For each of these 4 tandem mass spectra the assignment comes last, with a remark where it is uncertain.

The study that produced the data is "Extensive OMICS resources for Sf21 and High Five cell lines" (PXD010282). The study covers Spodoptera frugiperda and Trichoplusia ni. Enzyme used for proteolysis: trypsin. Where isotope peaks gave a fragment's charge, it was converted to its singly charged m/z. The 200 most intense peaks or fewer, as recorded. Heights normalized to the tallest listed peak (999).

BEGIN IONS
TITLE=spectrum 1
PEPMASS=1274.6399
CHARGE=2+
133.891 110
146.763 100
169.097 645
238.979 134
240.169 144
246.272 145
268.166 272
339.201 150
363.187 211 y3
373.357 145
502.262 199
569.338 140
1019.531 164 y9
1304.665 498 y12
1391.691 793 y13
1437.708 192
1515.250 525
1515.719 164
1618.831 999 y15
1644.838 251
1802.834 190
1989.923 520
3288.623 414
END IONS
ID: SSVNESNLVNLSGDLSTLNQLDTK
Probability: 60%
Other possibilities: none close

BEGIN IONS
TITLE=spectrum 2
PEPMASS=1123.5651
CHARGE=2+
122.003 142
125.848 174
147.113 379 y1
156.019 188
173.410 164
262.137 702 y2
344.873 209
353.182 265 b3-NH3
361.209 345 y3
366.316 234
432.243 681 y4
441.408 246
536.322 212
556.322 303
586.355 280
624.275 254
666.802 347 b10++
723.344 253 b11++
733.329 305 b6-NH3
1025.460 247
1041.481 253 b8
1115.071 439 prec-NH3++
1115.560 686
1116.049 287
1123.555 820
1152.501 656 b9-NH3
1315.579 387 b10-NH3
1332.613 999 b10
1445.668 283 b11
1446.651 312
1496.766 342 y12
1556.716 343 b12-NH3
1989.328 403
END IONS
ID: QLQDQHYQQYIQQLAVDK
Probability: 90%
Other possibilities: none close
Calculated monoisotopic mass: 2245.1127 Da | Intensity explained: 57% | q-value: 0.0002 | Protein's organism: Trichoplusia ni | Order taken from the database: Q1-H6, Y7-Q8, Q9-Y10, Q12-L14

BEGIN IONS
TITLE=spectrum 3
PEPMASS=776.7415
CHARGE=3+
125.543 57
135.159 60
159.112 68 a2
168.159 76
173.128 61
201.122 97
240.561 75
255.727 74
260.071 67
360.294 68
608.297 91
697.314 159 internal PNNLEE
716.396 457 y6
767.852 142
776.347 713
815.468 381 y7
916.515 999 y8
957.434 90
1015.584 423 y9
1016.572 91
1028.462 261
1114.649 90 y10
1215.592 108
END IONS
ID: SVPNNLEEPYAVVTVEDIIAR
Probability: 90%
Other possibilities: none close
Calculated monoisotopic mass: 2327.2009 Da | Intensity explained: 55% | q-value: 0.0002 | Protein's organism: Trichoplusia ni | Order taken from the database: S1-A11, E16-R21

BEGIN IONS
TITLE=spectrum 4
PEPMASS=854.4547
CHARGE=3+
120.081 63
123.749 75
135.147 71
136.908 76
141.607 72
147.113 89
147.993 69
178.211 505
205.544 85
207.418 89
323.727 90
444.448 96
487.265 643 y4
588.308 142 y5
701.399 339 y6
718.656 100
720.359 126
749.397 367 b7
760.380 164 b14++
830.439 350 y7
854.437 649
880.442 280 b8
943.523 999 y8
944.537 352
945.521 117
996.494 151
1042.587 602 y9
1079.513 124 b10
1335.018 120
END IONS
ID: AIHQDALMQAVNNLVLELTPSQR
Probability: 90%
Other possibilities: none close
Calculated monoisotopic mass: 2560.3432 Da | Intensity explained: 57% | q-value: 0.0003 | Protein's organism: Trichoplusia ni | Order taken from the database: A1-L7, Q9-A10, V11-L14, P20-R23